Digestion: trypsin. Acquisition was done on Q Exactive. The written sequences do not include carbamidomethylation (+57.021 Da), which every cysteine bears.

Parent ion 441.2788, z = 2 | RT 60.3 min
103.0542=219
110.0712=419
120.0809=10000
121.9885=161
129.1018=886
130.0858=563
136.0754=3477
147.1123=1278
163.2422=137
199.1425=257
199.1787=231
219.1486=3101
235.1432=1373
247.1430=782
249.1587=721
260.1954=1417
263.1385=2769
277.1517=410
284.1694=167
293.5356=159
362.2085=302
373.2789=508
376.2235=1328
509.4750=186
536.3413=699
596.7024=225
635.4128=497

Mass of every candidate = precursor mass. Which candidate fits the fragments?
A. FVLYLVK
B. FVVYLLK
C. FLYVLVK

Select B (FVVYLLK). The number of matched b and y ions is 3 for A, 6 for B and 1 for C.

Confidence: 0.99
Annotated peaks: 120.0809 F immonium; 129.1018 y1-18; 130.0858 y1-17; 136.0754 Y immonium; 147.1123 y1; 199.1425 VV internal; 219.1486 a2; 235.1432 VY-28 internal; 247.1430 b2; 249.1587 YL-28 internal; 260.1954 y2; 263.1385 VY internal; 277.1517 YL internal; 362.2085 VVY internal; 373.2789 y3; 376.2235 VYL internal; 536.3413 y4; 635.4128 y5